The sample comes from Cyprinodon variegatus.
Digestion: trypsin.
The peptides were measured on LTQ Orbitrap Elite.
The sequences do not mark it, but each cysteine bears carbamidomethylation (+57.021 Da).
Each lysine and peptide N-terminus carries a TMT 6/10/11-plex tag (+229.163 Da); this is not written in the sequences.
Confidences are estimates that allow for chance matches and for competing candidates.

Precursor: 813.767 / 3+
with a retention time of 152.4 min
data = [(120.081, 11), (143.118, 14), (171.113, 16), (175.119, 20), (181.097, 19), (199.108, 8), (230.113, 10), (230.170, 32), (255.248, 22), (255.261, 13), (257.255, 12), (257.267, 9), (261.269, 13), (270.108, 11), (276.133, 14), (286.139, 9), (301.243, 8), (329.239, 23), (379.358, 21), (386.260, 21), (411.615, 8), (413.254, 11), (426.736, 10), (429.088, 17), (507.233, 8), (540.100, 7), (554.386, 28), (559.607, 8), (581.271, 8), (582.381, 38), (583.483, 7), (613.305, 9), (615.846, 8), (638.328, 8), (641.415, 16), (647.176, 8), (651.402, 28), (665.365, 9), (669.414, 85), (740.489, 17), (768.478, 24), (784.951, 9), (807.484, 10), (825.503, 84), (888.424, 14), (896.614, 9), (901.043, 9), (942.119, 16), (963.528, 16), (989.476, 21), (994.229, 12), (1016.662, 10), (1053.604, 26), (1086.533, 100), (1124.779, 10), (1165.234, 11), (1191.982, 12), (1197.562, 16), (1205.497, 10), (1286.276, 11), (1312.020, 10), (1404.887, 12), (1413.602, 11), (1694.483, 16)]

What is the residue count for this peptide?
Number of residues: 20.

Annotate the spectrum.
1086.533 = y8 | 669.414 = b5 | 825.503 = b7 | 582.381 = b4 | 230.170 = cleaved tag | 651.402 = b5-H2O | 554.386 = a4 | 1053.604 = b9 | 768.478 = b6 | 329.239 = b1 | 386.260 = b2 | 989.476 = y7 | 175.119 = y1 | 181.097 = internal PT-H2O | 740.489 = a6 | 1197.562 = y9-NH3 | 171.113 = internal GI | 641.415 = a5 | 143.118 = internal GI-CO | 888.424 = y6 | 276.133 = internal FQ | 120.081 = imm(F) | 230.113 = internal TQ | 807.484 = b7-H2O | 613.305 = y4 | 286.139 = internal GID | 199.108 = internal PT | 301.243 = a1

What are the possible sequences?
{"VGPVSVGIDATQPTFQFYQR": "very strong"}

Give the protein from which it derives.
Cathepsin K (A0A3Q2DBK8), residues 246 to 265.

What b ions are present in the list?
b1, b2, b4, b5, b6, b7 and b9.

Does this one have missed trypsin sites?
No, none.